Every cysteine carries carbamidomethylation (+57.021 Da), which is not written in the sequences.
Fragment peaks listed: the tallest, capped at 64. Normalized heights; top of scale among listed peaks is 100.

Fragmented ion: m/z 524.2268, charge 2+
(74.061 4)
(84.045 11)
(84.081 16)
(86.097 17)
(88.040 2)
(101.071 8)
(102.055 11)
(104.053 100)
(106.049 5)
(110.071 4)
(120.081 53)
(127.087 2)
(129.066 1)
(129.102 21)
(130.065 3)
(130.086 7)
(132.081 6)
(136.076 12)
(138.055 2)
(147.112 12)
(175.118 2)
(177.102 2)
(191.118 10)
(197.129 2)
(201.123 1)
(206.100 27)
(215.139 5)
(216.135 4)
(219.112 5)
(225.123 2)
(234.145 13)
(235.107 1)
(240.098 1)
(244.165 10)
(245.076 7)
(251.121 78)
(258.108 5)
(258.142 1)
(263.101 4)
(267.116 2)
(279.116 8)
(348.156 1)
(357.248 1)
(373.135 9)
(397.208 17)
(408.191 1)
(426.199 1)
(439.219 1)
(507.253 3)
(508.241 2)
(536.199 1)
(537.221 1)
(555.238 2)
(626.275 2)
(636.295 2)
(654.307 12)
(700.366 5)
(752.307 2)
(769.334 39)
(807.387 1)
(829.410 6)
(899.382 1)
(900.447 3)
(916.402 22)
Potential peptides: {"MFDEQYSK": "high, 99%"}
Modified residues: none | Monoisotopic mass: 1046.4379 Da | Explained intensity: 78% | Bond coverage: 6 of 7 | From protein: Zinc finger BED domain-containing protein 5 (ZBED5, Q49AG3) | Location: 229-236 | Protein's organism: Homo sapiens | Order taken from the database: E4-Q5
Annotation:
| m/z | ion |
|---|---|
| 84.045 | E-H2O immonium |
| 84.081 | K-NH3 immonium |
| 88.040 | D immonium |
| 101.071 | Q immonium |
| 102.055 | E immonium |
| 104.053 | M immonium |
| 120.081 | F immonium |
| 129.102 | y1-H2O |
| 130.086 | y1-NH3 |
| 136.076 | Y immonium |
| 147.112 | y1 |
| 216.135 | y2-H2O |
| 234.145 | y2 |
| 235.107 | internal FD-CO |
| 240.098 | internal EQ-H2O |
| 245.076 | internal DE |
| 251.121 | a2 |
| 258.108 | internal EQ |
| 263.101 | internal FD |
| 279.116 | b2 |
| 373.135 | internal DEQ |
| 397.208 | y3 |
| 507.253 | y4-H2O |
| 508.241 | y4-NH3 |
| 536.199 | internal DEQY |
| 636.295 | y5-H2O |
| 654.307 | y5 |
| 752.307 | y6-NH3 |
| 769.334 | y6 |
| 899.382 | y7-NH3 |
| 916.402 | y7 |

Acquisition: Sampled organism(s): Homo sapiens. Recorded for this sample: strain: LoVo. Protein cleavage by trypsin. Dissociation method: HCD.